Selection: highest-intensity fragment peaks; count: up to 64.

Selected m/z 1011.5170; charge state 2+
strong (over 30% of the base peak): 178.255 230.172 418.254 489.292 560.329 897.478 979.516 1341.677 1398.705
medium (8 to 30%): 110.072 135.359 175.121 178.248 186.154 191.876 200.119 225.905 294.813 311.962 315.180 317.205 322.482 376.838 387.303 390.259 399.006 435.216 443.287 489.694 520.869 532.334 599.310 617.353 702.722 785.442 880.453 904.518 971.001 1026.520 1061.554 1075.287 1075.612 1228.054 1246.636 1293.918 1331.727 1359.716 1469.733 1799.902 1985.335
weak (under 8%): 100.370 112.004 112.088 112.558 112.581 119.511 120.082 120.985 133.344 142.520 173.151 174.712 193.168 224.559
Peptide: [+229.1629]-STAAGPAFEGAGIFHGM[+15.9949]R [fairly confident, 90%]; alternatively [+229.1629]-STAAGPAFEGAGIFH[+15.9949]GMR [doubtful, 10%]
Modified residues: a TMT 6/10/11-plex tag on the N-terminus and oxidation on M17 | Elemental formula: C86[13C]4H137N24[15N]O26S | Calculated monoisotopic mass: 2020.9992 Da | Precursor mass error: +10.0 ppm | Share of listed intensity explained: 60% | Cleavages seen: 10 of 17 | Source protein: Ferredoxin (Dhaf_4322, B8FUQ7) | Location: 379-396 | Organism: Desulfitobacterium hafniense | Observed mass: 2021.019 Da | Termini: one end was not made by the enzyme | Stretches of unproven order: P6-A7, F8-E9, G10-G12, F14-M17
Fragment ions for the leading candidate:
m/z 175.121: y1
m/z 317.205: b1
m/z 418.254: b2
m/z 489.292: b3
m/z 560.329: b4
m/z 617.353: b5
m/z 785.442: b7
m/z 1061.554: b9
m/z 1246.636: b12
m/z 1359.716: b13
m/z 315.180: y3-CH4SO
m/z 599.310: y5-CH4SO
m/z 897.478: y9-CH4SO
m/z 1026.520: y10-CH4SO
m/z 1341.677: y13-CH4SO
m/z 1398.705: y14-CH4SO
m/z 1469.733: y15-CH4SO
m/z 390.259: a2
m/z 532.334: a4
m/z 1331.727: a13
m/z 979.516: precursor-CH4SO^2
m/z 110.072: imm(H)
m/z 112.088: imm(R-NH3)
m/z 120.082: imm(F)
m/z 230.172: whole tag

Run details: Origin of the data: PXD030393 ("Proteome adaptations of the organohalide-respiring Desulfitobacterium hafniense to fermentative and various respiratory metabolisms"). Source organism: Desulfitobacterium hafniense DCB-2. Sample details: strain: DCB-2; material: cells; extract: OFF-Gel peptide fraction; fraction: 10. Cleavage enzyme: trypsin. Note that the data were acquired on Orbitrap Fusion Lumos with HCD fragmentation.